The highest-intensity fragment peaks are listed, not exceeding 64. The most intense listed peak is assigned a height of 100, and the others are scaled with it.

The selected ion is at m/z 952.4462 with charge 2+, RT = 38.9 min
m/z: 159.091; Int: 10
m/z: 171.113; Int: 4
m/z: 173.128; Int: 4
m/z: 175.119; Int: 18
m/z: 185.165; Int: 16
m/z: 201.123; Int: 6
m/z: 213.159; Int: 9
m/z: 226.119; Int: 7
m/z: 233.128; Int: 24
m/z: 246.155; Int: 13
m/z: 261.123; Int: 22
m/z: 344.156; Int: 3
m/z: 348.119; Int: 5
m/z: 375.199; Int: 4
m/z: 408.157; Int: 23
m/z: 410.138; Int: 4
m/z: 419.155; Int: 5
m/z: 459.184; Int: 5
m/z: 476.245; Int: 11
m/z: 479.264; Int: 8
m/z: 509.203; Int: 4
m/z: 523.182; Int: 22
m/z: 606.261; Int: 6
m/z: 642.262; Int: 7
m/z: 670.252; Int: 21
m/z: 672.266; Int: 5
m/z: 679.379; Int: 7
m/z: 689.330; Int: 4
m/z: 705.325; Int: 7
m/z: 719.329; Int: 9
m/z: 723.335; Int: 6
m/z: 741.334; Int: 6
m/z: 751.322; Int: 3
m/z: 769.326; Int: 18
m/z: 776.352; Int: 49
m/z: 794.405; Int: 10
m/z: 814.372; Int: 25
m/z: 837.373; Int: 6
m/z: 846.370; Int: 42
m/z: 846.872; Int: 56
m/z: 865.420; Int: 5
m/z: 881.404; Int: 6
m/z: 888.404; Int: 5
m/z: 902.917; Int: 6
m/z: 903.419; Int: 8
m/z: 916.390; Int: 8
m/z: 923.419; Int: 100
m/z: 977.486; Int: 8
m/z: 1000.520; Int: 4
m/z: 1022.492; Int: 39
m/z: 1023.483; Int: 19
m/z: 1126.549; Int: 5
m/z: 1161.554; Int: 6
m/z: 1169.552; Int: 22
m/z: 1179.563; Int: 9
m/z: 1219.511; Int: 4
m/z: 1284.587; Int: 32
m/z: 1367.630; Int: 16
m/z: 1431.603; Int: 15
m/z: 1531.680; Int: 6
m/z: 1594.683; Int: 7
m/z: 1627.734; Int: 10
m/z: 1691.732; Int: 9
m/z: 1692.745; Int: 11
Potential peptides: {"VLPYM[Oxidation]DFVFGNETEAR": "very strong"}
PTMs: oxidation on M5; Share of listed intensity explained: 73%; Precursor neutral mass: 1902.878 Da
Ion assignments:
* 175.119 = y1+
* 185.165 = a2+
* 213.159 = b2+
* 233.128 = internal PY-CO
* 246.155 = y2+
* 261.123 = internal PY
* 375.199 = y3+
* 408.157 = internal PYM[Oxidation]
* 410.138 = internal M[Oxidation]DF
* 476.245 = y4+
* 509.203 = internal M[Oxidation]DFV
* 523.182 = internal PYM[Oxidation]D
* 670.252 = internal PYM[Oxidation]DF
* 719.329 = y6+
* 776.352 = y7+
* 814.372 = y14-CH4SO++
* 837.373 = y14-H2O++
* 846.370 = y14++
* 846.872 = y14++ isotope
* 902.917 = y15++
* 903.419 = y15++ isotope
* 923.419 = y8+
* 1022.492 = y9+
* 1169.552 = y10+
* 1284.587 = y11+
* 1431.603 = y12+
* 1594.683 = y13+
* 1627.734 = y14-CH4SO+
* 1691.732 = y14+
* 1692.745 = y14+ isotope

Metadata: This one is from Nicotiana benthamiana. Agroinfiltrated leaves; biotin-labelled proteins enriched on streptavidin beads, or GFP-fusions immunoprecipitated with anti-GFP nanobody beads; on-bead or S-trap trypsin digestion; C18 nanoLC, Q Exactive Plus positive mode, top-10 DDA. Experimental condition: material: leaf; treatment: biotin labelling; time: 2 h; extract: streptavidin enrichment of biotinylated proteins. Digest: trypsin. These are HCD spectra.